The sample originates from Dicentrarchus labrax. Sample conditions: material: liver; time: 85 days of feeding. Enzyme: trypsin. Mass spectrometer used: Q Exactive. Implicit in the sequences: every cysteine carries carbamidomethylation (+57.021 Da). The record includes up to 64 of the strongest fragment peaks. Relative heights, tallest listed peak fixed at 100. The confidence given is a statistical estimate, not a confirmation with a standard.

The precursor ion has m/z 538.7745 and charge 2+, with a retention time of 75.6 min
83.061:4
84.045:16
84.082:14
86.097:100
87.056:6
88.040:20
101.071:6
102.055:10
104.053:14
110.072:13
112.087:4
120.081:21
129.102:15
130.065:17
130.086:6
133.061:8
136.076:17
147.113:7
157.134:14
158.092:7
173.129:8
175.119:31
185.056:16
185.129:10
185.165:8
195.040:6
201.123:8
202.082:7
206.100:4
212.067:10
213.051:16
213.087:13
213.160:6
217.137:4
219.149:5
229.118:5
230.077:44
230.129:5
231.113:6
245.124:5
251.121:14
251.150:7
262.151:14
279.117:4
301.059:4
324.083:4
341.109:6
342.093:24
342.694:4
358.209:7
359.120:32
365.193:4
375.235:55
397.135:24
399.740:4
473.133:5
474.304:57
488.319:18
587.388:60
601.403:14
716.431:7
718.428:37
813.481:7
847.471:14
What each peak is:
84.045 → imm. E-18
86.097 → imm. L/I
87.056 → imm. N
88.040 → a(1)
102.055 → imm. E
104.053 → imm. M
112.087 → imm. R-17
158.092 → y(1)-17
173.129 → internal LS-28
175.119 → y(1)
185.165 → internal LV-28
201.123 → internal LS
202.082 → a(2)
212.067 → b(2)-18
213.051 → b(2)-17
213.160 → internal LV
230.077 → b(2)
245.124 → y(2)-17
262.151 → y(2)
341.109 → b(3)-18
342.093 → b(3)-17
358.209 → y(3)-17
359.120 → b(3)
375.235 → y(3)
473.133 → b(4)-17
474.304 → y(4)
587.388 → y(5)
718.428 → y(6)
847.471 → y(7)
Rank 1: DNEMLVLSR (prob. 99%)
Modified residues: none; Chemical formula: C44H77N13O16S; Calculated monoisotopic mass: 1075.5332 Da; Matched intensity: 65%; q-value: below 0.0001; Protein: Small RNA binding exonuclease protection factor La (ssb, A0A8C4IQ95); Protein's organism: Dicentrarchus labrax; Residues whose order the peaks leave open: D1-N2
Likely also present: AILHNYSPDLITVR/3 at m/z 537.97, with b(2) 185.129, y(4) 488.319, y(5) 601.403, y(6) 716.431, y(7) 813.481